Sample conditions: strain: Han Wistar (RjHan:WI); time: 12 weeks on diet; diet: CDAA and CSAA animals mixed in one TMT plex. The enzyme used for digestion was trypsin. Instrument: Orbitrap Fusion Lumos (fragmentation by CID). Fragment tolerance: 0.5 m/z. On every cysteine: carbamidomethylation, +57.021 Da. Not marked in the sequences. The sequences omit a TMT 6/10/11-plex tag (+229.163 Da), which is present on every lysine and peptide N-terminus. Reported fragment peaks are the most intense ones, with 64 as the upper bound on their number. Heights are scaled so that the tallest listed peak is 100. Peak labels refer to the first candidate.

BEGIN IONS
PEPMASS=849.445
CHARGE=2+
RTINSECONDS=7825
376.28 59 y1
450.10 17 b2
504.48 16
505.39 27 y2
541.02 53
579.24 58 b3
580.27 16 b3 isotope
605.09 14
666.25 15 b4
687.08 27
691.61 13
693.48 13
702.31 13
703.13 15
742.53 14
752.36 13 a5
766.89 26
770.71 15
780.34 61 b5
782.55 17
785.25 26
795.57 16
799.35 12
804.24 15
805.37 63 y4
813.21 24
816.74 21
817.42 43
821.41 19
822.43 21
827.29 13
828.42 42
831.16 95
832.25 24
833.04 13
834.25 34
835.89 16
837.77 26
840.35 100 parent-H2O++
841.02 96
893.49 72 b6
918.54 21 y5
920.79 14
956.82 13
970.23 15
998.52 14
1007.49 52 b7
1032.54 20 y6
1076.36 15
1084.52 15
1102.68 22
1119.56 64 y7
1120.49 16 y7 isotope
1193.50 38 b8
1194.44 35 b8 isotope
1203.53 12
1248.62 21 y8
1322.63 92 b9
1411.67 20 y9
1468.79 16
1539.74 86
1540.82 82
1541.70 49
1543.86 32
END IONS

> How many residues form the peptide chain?
10 amino acid residues.

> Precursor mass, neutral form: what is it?
First m/z − 1.00728, then × 2: 1696.875 Da.

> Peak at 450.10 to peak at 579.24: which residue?
For a gap of 129.14, the match is glutamate (E), with residue mass 129.04.

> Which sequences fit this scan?
1. GYESNINWEK 0.99

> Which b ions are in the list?
b2, b3, b4, b5, b6, b7, b8 and b9.

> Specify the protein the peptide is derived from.
Aldehyde oxidase 1 (Aox1, Q9Z0U5), residues 1139 to 1148.

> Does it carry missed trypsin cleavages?
Missed cleavages: none.